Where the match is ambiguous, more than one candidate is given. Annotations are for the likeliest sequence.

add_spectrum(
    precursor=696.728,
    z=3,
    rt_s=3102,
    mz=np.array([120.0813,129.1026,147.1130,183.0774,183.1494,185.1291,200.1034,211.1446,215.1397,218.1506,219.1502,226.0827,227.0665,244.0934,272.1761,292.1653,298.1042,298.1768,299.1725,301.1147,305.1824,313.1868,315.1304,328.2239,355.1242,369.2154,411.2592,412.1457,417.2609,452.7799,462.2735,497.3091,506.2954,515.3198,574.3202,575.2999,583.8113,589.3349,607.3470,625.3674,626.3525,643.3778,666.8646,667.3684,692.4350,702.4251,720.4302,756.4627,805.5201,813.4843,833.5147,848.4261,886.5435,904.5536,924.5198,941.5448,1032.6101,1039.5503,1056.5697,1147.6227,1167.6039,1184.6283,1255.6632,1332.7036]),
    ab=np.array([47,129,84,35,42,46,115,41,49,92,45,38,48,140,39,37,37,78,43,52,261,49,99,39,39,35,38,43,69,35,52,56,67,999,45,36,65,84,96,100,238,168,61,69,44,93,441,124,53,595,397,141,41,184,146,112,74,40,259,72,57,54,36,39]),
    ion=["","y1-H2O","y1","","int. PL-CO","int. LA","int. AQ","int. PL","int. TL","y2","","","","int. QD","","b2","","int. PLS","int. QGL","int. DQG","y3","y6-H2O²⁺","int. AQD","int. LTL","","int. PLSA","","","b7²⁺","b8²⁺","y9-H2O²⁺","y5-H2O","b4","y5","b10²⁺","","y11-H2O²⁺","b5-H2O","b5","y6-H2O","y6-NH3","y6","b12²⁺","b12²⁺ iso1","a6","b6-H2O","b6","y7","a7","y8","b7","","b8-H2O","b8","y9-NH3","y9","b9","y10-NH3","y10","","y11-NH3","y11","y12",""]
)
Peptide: KYTLTLLAQDQGLQPLSAK
Match confidence: very strong
Modified residues: none | Backbone bonds with an ion: 15 of 18 | From protein: Protocadherin-12 (PCDH12, Q9NPG4) | Position in protein: 425-443 | Species: Homo sapiens | Observed mass: 2087.162 Da

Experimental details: The sample was taken from Homo sapiens. Fragmentation was carried out by HCD.